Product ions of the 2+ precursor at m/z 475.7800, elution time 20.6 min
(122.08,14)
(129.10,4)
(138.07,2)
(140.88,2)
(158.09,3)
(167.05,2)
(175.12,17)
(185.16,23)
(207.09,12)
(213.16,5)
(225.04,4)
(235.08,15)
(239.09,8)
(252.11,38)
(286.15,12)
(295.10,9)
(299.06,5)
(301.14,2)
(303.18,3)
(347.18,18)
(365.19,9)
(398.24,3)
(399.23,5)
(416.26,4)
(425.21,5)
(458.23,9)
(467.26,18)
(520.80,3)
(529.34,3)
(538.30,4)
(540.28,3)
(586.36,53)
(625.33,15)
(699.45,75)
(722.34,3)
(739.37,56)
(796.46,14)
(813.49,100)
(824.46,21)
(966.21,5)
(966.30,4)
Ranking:
#1 HNIGLIQR (near certain)
Modified residues: none | Elemental formula: C41H71N15O11 | Theoretical neutral mass: 949.5457 Da | Error: -0.3 ppm | Protein match: Calponin homology (CH) domain-containing protein (SS50377_13331, V6LS56) | Species: Spironucleus salmonicida | Observed mass: 949.545 Da | Residues the ladder does not order: none
Identified fragments: y7+ = 813.49; y6+ = 699.45; y5+ = 586.36; b2+ = 252.11; b3-H2O+ = 347.18; parent-NH3++ = 467.26; y1+ = 175.12; b2-NH3+ = 235.08; y7-NH3+ = 796.46; y2-NH3+ = 286.15; b3+ = 365.19; y3-NH3+ = 399.23; y3+ = 416.26; int(NIGL) = 398.24; y4+ = 529.34; y2+ = 303.18; y1-NH3+ = 158.09

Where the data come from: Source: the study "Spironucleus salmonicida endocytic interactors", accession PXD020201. Sample origin: Spironucleus salmonicida. The study looks at the endocytic system of Giardia lamblia and related metamonads, including clathrin heavy chain (CHC) and light chain across lineages. For Spironucleus salmonicida, HA-tagged CHC interactors were identified by native (non-cross-linked) co-immunoprecipitation, with co-IPs from non-transgenic wild-type parasites as controls. Native anti-HA co-immunoprecipitation from wild-type and HA-CHC transgenic S. salmonicida trophozoites without cross-linking; SDS-PAGE, Instant blue staining, in-gel trypsin digestion; label-free LC-MS/MS on Orbitrap Fusion Lumos; Scaffold spectral-count filtering. Sample details: extract: native anti-HA co-immunoprecipitation eluate. Protease used: trypsin. Data acquired on Orbitrap Fusion Lumos.